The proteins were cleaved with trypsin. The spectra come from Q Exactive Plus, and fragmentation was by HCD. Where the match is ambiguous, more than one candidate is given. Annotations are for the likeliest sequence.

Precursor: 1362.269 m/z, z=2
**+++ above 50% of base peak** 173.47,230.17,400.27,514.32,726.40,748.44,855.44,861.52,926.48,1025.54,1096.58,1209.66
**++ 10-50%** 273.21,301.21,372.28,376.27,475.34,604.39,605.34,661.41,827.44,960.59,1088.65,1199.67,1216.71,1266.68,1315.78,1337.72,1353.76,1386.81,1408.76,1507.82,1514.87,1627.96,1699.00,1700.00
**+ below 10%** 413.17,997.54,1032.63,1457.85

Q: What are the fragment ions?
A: 376.27 = y1; 475.34 = y2; 604.39 = y3; 661.41 = y4; 748.44 = y5; 861.52 = y6; 960.59 = y7; 1088.65 = y9; 1216.71 = y10; 1315.78 = y11; 1386.81 = y12; 1457.85 = y13; 1514.87 = y14; 1627.96 = y15; 1699.00 = y16; 301.21 = b1; 400.27 = b2; 514.32 = b3; 726.40 = b5; 855.44 = b6; 926.48 = b7; 1025.54 = b8; 1096.58 = b9; 1209.66 = b10; 1266.68 = b11; 1337.72 = b12; 1408.76 = b13; 1507.82 = b14; 1199.67 = y10-NH3; 273.21 = a1; 372.28 = a2; 827.44 = a6; 997.54 = a8; 1353.76 = precursor-NH3 2+; 413.17 = int PDEA; 230.17 = cleaved tag; 1700.00 = y16 iso1

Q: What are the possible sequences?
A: [TMT6plex]-AVNPDEAVAIGAAVQGAVLSGEVK[TMT6plex] [99%]